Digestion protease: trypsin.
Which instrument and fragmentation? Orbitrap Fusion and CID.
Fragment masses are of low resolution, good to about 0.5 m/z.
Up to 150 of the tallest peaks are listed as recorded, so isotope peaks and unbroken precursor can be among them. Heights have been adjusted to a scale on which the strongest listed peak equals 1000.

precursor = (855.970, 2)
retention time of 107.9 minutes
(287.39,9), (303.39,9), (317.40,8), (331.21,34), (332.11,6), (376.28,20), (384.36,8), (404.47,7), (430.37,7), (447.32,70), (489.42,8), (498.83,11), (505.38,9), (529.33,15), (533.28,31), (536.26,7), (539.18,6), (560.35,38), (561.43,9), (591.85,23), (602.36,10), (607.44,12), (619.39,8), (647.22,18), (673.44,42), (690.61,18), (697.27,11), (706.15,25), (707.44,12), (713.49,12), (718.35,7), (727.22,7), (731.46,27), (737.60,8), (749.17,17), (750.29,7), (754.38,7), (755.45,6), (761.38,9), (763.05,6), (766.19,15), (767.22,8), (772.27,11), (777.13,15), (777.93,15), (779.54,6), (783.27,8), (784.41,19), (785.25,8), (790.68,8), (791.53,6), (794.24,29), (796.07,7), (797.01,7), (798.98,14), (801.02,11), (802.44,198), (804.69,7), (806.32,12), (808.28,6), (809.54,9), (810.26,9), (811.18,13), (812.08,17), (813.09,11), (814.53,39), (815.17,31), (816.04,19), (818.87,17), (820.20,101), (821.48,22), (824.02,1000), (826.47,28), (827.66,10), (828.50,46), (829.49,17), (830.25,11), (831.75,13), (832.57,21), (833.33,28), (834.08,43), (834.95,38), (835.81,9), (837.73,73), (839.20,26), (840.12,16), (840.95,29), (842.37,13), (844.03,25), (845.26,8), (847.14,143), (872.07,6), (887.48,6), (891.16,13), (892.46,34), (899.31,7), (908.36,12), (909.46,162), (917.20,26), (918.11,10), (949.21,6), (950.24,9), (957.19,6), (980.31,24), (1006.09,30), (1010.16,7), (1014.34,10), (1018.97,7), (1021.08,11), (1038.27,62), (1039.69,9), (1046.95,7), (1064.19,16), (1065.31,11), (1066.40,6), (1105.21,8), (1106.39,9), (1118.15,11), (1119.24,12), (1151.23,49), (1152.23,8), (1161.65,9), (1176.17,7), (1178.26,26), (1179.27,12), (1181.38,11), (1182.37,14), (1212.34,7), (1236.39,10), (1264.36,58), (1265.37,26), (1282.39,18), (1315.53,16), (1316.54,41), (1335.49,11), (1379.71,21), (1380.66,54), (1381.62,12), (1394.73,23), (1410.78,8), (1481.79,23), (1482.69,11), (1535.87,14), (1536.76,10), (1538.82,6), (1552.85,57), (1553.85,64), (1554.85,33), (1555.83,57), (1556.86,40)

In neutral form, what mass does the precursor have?
Taking the proton mass 1.00728 off the m/z and then multiplying by 2 gives 1709.925 Da.

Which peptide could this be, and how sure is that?
(+229.16)-SSENFDELLK(+229.16)A
Reliability: 99%
Lower-ranked matches: none in contention

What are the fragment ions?
y2 at 447.32, b3 at 533.28, y3 at 560.35, y3 M+1 at 561.43, y4 at 673.44, b5 at 794.24, y5 at 802.44, parent-H2O++ at 847.14, b6-NH3 at 892.46, b6 at 909.46, b7 at 1038.27, y10 at 1394.73

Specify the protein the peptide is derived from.
Cellular retinoic acid-binding protein 1 (CRABP1, P29762), residues 12 to 22.

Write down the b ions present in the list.
b3, b5, b6 and b7.

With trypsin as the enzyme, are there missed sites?
The number of missed sites is 1: after K10.

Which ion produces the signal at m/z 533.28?
The ion b3 accounts for m/z 533.28: the first 3 residues (SSE), charge 1+.